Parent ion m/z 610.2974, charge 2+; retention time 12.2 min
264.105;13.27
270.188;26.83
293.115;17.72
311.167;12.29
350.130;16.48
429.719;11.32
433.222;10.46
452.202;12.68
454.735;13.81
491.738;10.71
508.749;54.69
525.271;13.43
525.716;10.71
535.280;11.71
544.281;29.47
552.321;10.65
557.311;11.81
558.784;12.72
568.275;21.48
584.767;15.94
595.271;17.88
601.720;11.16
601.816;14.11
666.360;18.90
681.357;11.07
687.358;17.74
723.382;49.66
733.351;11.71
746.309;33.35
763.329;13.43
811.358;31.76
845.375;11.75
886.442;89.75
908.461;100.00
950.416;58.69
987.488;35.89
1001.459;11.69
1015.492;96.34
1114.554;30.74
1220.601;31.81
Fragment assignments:
y9 950.42
b2 +LR 270.19
b5 +PGQ 552.32
b6 +N 666.36
b7 +G 723.38
b8 +Y 886.44
b9 +E 1015.49
b10 +V 1114.55
a9 987.49
GYE internal 350.13
Putative peptide: LRPGQNGYEVS
Conf.: firm
Formula: C52H82N16O18
Calculated mass: 1218.5993 Da
Precursor mass error: -15.6 ppm
Share of listed intensity explained: 42%
Observed mass: 1218.580 Da
Stretches of unproven order: L1-R2, P3-Q5

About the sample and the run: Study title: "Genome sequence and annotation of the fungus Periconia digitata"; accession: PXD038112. The material is from Periconia digitata. Recorded for this sample: strain: Y3 (CNCM I-4278); material: mycelium. The protease used was trypsin. The measurements were made on timsTOF Pro.